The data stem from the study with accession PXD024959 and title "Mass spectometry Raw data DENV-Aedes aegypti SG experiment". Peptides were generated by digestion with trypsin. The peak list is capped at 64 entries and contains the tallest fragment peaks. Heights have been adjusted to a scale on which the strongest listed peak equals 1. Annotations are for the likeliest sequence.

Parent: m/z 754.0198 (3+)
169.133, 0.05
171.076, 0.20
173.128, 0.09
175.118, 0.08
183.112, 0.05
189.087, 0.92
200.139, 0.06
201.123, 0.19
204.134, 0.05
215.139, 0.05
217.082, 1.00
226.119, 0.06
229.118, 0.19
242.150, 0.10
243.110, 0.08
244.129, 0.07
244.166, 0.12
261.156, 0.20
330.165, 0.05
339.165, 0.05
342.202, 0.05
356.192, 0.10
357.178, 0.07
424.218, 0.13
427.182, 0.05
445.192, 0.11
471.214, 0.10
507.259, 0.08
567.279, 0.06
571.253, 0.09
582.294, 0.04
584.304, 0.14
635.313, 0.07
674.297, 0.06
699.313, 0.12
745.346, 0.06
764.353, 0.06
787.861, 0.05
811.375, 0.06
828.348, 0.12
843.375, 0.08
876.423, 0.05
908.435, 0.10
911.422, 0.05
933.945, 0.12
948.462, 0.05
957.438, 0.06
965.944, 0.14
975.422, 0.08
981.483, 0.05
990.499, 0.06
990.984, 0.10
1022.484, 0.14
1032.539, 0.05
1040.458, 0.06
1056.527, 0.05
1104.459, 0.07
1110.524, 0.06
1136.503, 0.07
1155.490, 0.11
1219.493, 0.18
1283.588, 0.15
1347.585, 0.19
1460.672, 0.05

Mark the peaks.
a2: 189.087
ID-CO internal: 201.123
b2: 217.082
ID internal: 229.118
LQ internal: 242.150
QN internal: 243.110
y2-NH3: 244.129
y2: 261.156
b3: 330.165
IDL internal: 342.202
LQN internal: 356.192
DLQ internal: 357.178
y3: 424.218
b4-H2O: 427.182
b4: 445.192
y4-CH4SO: 507.259
y4: 571.253
y5-CH4SO: 635.313
y10++: 674.297
y5: 699.313
y6-CH4SO: 764.353
y12++: 787.861
y6: 828.348
y13-NH3++: 843.375
y14++: 908.435
y7-CH4SO: 911.422
y15-CH4SO++: 933.945
y15-NH3++: 957.438
y15++: 965.944
y7: 975.422
y16++: 1022.484
y8: 1104.459
y9-CH4SO: 1155.490
y9: 1219.493
y10-CH4SO: 1283.588
y10: 1347.585
y11: 1460.672

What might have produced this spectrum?
SEIDLQNIKDEFEQM(+15.99)YNK
Chance of being right: 0.99

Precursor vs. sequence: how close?
Taking 754.0195 as the calculated m/z, the error equals +0.5 ppm.

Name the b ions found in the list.
b2, b3 and b4.

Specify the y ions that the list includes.
y2, y3, y4, y5, y6, y7, y8, y9, y10, y11, y12, y14, y15 and y16.

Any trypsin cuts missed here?
1, on the C-terminal side of K9.